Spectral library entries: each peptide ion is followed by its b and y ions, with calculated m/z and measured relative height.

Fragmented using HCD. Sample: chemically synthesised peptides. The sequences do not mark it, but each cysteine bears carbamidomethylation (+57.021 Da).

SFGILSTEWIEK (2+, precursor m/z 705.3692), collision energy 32
147.113	7	y1+
235.108	44	b2+
276.155	10	y2+
292.129	100	b3+
389.239	14	y3+
405.213	18	b4+
518.297	4	b5+
575.319	20	y4+
704.361	8	y5+
805.409	20	y6+
892.441	71	y7+
1005.525	97	y8+
1118.609	7	y9+
1175.631	47	y10+

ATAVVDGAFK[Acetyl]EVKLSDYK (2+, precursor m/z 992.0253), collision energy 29
147.113	19	y1+
173.092	7	b2+
244.129	45	b3+
310.176	76	y2+
343.198	100	b4+
442.266	17	b5+
512.235	10	y4+
625.319	24	y5+
685.352	6	b8+
713.882	16	y12++
753.414	33	y6+
771.396	19	y13++
820.930	10	y14++
852.483	21	y7+
870.464	22	y15++
905.983	9	y16++
981.525	19	y8+
1151.631	23	y9+
1298.699	40	y10+
1426.758	34	y12+
1541.785	59	y13+
1640.853	29	y14+

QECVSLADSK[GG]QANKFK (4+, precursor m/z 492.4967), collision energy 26
147.113	2	y1+
258.108	2	b2+
294.181	3	y2+
417.554	9	y10+++
418.139	4	b3+
455.249	5	y11+++
484.260	3	y12+++
489.280	2	y7++
517.208	7	b4+
517.283	1	y13+++
532.796	16	y8++
536.319	1	y4+
570.626	3	y14+++
590.309	46	y9++
604.240	14	b5+
607.356	2	y5+
625.828	100	y10++
682.370	30	y11++
717.324	4	b6+
725.886	22	y12++
735.415	2	y6+
775.420	3	y13++

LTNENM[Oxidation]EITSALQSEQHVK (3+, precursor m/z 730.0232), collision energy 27
147.113	17	y1+
215.139	45	b2+
246.181	8	y2+
329.182	7	b3+
383.240	11	y3+
428.220	6	y7++
458.225	8	b4+
484.762	9	y8++
511.299	9	y4+
520.280	6	y9++
563.796	8	y10++
572.267	4	b5+
614.320	22	y11++
640.341	11	y5+
670.862	7	y12++
727.373	67	y6+
735.383	10	y13++
808.901	18	y14++
848.345	19	b7+
855.432	57	y7+
865.923	58	y15++
930.444	29	y16++
961.430	8	b8+
968.516	33	y8+
987.465	100	y17++
1021.478	3	b18++
1037.989	26	y18++
1039.553	19	y9+
1062.477	4	b9+
1126.585	21	y10+
1220.546	9	b11+
1227.633	28	y11+
1340.717	6	y12+
1469.759	3	y13+